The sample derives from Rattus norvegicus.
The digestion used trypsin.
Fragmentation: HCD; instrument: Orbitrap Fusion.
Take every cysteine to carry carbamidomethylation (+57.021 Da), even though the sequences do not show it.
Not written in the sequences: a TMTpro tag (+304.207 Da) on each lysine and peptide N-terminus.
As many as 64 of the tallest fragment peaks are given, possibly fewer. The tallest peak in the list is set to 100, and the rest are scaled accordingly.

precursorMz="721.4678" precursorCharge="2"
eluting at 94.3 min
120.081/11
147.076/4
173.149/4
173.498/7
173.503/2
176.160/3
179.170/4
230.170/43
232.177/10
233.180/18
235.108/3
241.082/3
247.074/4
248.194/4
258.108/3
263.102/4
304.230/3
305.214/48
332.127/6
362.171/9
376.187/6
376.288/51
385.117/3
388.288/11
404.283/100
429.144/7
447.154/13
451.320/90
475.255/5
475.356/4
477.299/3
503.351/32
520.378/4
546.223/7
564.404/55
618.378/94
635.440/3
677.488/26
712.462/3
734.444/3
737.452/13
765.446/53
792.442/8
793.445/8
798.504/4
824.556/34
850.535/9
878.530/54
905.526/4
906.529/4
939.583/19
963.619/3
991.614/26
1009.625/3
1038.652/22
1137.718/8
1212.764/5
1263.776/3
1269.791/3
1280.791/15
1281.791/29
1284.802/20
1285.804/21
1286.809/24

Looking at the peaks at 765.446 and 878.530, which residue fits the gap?
Gap 113.084: leucine or isoleucine (L/I), residue mass 113.084.

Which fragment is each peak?
404.283 (b1+), 618.378 (b3+), 451.320 (y1+), 564.404 (y2+), 878.530 (b5+), 765.446 (b4+), 376.288 (a1+), 305.214 (cleaved tag), 824.556 (y4+), 503.351 (b2+), 677.488 (y3+), 991.614 (b6+), 1038.652 (y6+), 939.583 (y5+), 737.452 (a4+), 120.081 (immonium F), 362.171 (internal VDF), 850.535 (a5+), 376.187 (internal DFL), 475.255 (internal VDFL), 475.356 (a2+), 263.102 (internal DF), 963.619 (a6+), 712.462 (p-H2O++), 235.108 (internal DF-CO)

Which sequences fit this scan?
1. VVDFLLK: 98%

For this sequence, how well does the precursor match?
The theoretical m/z is 721.4673, which gives an error of +0.6 ppm.